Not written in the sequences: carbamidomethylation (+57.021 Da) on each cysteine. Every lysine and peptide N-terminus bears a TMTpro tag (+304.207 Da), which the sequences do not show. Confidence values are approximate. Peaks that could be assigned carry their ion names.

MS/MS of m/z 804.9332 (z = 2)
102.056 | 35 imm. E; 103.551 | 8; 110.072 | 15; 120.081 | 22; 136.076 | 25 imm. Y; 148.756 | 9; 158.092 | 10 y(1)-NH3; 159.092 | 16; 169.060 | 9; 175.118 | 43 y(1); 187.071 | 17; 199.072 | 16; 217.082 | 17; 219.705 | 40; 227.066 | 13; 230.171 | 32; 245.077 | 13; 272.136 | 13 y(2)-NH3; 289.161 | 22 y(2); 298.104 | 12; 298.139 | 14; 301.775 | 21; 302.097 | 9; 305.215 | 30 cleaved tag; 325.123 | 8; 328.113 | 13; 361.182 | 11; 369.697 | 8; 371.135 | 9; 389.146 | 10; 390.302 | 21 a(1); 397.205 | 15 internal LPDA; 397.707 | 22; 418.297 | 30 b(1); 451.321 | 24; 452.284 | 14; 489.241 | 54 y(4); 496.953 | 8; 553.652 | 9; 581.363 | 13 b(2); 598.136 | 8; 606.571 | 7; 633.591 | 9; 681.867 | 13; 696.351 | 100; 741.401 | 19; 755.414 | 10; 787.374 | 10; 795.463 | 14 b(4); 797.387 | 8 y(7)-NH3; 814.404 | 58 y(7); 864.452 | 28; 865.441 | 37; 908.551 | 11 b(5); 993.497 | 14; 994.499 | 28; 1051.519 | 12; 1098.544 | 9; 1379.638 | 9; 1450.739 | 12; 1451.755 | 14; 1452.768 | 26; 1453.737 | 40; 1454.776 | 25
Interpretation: IYVDLPDAENR
Match confidence: 99%
Modifications: only the fixed ones
Precursor mass error: +2.4 ppm
Share of listed intensity explained: 32%
Bonds covered: 7 of 10
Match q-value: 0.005
Observed mass: 1607.852 Da
Order not shown by the fragments: V3-D4, P6-D7, A8-E9

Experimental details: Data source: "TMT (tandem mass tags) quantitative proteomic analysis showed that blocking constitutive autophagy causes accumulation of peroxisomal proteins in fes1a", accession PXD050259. The biological source of the sample is Arabidopsis thaliana. Experimental condition: material: seedlings; medium: MS solid medium. The protease here was trypsin. Setup: Q Exactive HF, HCD.